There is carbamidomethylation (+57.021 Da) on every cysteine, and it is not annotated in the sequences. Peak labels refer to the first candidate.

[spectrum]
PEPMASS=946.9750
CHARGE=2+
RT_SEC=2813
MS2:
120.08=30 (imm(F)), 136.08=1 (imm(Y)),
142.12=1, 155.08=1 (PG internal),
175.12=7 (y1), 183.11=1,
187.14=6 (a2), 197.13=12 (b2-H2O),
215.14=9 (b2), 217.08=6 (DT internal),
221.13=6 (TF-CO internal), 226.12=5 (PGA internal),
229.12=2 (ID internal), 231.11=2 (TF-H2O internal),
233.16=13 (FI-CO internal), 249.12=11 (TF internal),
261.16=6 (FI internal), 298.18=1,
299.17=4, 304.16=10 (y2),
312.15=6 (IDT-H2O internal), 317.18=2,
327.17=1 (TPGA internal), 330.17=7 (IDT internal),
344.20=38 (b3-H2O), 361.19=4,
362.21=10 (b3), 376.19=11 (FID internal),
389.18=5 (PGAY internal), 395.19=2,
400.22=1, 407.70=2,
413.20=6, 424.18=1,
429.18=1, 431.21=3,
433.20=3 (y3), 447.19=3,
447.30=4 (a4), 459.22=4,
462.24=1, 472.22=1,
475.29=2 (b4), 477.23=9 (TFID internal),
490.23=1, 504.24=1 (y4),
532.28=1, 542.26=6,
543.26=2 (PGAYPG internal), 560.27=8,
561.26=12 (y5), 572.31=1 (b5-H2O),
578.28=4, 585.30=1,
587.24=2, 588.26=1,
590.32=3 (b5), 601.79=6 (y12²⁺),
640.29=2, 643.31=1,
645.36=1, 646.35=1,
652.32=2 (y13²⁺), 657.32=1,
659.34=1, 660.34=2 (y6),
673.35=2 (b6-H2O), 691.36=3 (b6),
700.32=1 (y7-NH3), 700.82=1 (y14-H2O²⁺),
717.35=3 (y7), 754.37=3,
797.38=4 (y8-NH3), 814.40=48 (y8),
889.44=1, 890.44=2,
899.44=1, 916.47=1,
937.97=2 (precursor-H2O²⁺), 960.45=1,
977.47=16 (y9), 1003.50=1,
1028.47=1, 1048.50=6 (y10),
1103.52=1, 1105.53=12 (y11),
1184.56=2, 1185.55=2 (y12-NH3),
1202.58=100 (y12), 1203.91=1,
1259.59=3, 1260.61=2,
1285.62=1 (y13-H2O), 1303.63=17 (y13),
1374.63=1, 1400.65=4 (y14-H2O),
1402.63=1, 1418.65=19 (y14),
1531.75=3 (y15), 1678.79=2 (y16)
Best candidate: ITFIDTPGAYPGVGAEER
Posterior probability: 0.99
Modified residues: none | Theoretical neutral mass: 1891.9316 Da | Error: +2.0 ppm | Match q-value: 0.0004 | Specificity: one end was not made by the enzyme | Order not fixed by the main ion series: I1-T2

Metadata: Enzyme used for proteolysis: trypsin. Tandem mass spectra were obtained on Q Exactive by means of HCD fragmentation.